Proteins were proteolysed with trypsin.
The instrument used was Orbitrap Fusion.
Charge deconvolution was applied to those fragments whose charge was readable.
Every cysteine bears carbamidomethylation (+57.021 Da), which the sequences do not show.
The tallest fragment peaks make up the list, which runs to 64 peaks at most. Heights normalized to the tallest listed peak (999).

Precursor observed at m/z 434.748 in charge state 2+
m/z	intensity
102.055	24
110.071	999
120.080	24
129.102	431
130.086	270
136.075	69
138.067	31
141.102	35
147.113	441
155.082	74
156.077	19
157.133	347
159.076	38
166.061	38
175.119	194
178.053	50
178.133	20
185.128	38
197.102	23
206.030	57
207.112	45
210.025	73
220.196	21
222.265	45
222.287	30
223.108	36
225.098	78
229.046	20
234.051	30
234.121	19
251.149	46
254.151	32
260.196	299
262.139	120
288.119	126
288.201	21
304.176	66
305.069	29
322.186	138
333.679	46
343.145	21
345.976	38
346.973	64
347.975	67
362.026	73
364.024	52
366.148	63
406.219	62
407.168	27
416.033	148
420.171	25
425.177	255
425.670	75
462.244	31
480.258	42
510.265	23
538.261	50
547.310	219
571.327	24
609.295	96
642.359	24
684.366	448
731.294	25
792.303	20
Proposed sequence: ALHSAEIK (confidence 0.95)
Modified residues: none; Formula: C38H65N11O12; Monoisotopic mass: 867.4814 Da; Share of listed intensity explained: 69%; Cleavages seen: 5 of 7; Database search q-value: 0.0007; Stretches of unproven order: A1-L2, S4-A5
Peaks accounted for:
102.055	24	E immonium
110.071	999	H immonium
120.080	24	?
129.102	431	y1-H2O+
130.086	270	y1-NH3+
136.075	69	?
138.067	31	?
141.102	35	?
147.113	441	y1+
155.082	74	?
156.077	19	?
157.133	347	a2+
159.076	38	internal SA
166.061	38	?
175.119	194	?
178.053	50	?
178.133	20	?
185.128	38	b2+
197.102	23	internal HS-CO
206.030	57	?
207.112	45	?
210.025	73	?
220.196	21	?
222.265	45	?
222.287	30	?
223.108	36	?
225.098	78	internal HS
229.046	20	?
234.051	30	?
234.121	19	?
251.149	46	internal LH
254.151	32	?
260.196	299	y2+
262.139	120	?
288.119	126	internal SAE
288.201	21	?
304.176	66	b3-H2O+
305.069	29	?
322.186	138	b3+
333.679	46	y6-H2O++
343.145	21	?
345.976	38	?
346.973	64	?
347.975	67	?
362.026	73	?
364.024	52	?
366.148	63	?
406.219	62	?
407.168	27	?
416.033	148	?
420.171	25	?
425.177	255	internal HSAE
425.670	75	?
462.244	31	b5-H2O+
480.258	42	b5+
510.265	23	?
538.261	50	?
547.310	219	y5+
571.327	24	?
609.295	96	b6+
642.359	24	?
684.366	448	y6+
731.294	25	?
792.303	20	?